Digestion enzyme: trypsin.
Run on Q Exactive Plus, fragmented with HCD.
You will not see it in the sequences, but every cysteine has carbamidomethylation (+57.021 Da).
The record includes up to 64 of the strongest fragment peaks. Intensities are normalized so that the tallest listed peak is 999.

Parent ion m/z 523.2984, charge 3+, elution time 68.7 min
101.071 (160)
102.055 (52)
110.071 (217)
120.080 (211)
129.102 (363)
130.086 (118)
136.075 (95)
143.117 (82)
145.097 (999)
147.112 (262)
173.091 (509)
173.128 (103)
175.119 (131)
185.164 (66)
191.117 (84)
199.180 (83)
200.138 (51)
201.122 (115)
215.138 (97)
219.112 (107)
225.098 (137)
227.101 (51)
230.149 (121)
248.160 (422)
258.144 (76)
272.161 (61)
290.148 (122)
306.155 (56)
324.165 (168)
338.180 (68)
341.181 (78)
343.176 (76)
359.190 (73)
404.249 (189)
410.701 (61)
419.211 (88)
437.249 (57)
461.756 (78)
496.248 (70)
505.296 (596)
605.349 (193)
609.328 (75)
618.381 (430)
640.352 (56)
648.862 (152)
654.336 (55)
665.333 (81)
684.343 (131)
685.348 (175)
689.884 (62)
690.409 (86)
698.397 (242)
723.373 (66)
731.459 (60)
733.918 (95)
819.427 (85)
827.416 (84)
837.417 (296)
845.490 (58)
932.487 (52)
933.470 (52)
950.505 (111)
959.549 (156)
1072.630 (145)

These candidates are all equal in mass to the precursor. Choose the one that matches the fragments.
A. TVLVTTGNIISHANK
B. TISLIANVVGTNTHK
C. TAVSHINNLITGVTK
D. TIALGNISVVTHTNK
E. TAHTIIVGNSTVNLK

C, which is TAVSHINNLITGVTK.

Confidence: high, 99%
Identified fragments:
147.112 → y1
248.160 → y2
404.249 → y4
505.296 → y5
618.381 → y6
731.459 → y7
959.549 → y9
1072.630 → y10
605.349 → y11^2
648.862 → y12^2
698.397 → y13^2
733.918 → y14^2
173.091 → b2
272.161 → b3
359.190 → b4
496.248 → b5
609.328 → b6
723.373 → b7
837.417 → b8
419.211 → b8^2
950.505 → b9
129.102 → y1-H2O
130.086 → y1-NH3
230.149 → y2-H2O
640.352 → y12-NH3^2
689.884 → y13-NH3^2
341.181 → b4-H2O
410.701 → b8-NH3^2
932.487 → b9-H2O
933.470 → b9-NH3
145.097 → a2
173.128 → int(VT-CO)
201.122 → int(VT)
215.138 → int(IT)
225.098 → int(SH)
258.144 → int(AVS)
306.155 → int(VSH-H2O)
324.165 → int(VSH)
338.180 → int(SHI)
437.249 → int(VSHI)
110.071 → immonium H